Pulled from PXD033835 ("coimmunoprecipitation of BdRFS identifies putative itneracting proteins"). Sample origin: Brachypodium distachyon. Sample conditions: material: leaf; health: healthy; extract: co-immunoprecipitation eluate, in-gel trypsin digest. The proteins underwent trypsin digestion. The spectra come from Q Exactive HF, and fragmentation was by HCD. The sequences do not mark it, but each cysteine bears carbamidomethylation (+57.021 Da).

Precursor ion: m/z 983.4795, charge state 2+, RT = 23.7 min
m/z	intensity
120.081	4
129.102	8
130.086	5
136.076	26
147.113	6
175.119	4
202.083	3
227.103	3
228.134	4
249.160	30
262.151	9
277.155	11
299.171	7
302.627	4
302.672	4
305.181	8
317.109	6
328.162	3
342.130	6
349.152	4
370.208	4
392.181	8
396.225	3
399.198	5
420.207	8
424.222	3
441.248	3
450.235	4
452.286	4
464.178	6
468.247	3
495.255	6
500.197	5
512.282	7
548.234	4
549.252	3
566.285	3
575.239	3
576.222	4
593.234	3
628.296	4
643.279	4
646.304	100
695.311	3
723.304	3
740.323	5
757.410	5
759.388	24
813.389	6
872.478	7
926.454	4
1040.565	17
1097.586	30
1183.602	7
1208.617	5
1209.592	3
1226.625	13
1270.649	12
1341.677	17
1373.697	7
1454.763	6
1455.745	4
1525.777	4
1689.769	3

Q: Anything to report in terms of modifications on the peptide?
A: No.

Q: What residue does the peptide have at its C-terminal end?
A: Lysine (K)

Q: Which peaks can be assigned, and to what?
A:
m/z 646.304: y6
m/z 1097.586: y11
m/z 249.160: a2
m/z 136.076: Imm-Y
m/z 759.388: y7
m/z 1040.565: y10
m/z 1226.625: y12
m/z 277.155: b2
m/z 129.102: y1-H2O
m/z 305.181: y3
m/z 392.181: b3
m/z 420.207: y4
m/z 872.478: y8
m/z 1373.697: y13
m/z 464.178: internal-DSNF
m/z 342.130: internal-PED
m/z 317.109: internal-DSN
m/z 147.113: y1
m/z 740.323: b6
m/z 1208.617: y12-H2O
m/z 500.197: internal-PEDSA
m/z 130.086: y1-NH3
m/z 628.296: y6-H2O
m/z 120.081: Imm-F
m/z 576.222: b5-NH3
m/z 349.152: internal-SNF
m/z 227.103: internal-PE
m/z 723.304: b6-NH3
m/z 549.252: y5
m/z 202.083: internal-SN
m/z 575.239: b5-H2O
m/z 1209.592: y12-NH3

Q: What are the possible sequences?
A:
- YIDSNFEGPALLPEDSAK (99%)

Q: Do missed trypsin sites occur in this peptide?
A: The peptide contains none.

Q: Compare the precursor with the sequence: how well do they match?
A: Referenced to the computed m/z of 983.4756, the error is +3.9 ppm.

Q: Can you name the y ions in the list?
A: y1, y3, y4, y5, y6, y7, y8, y10, y11, y12 and y13.

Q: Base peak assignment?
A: The ion observed at m/z 646.304 is y6. It represents the last 6 residues (PEDSAK), charge 1+.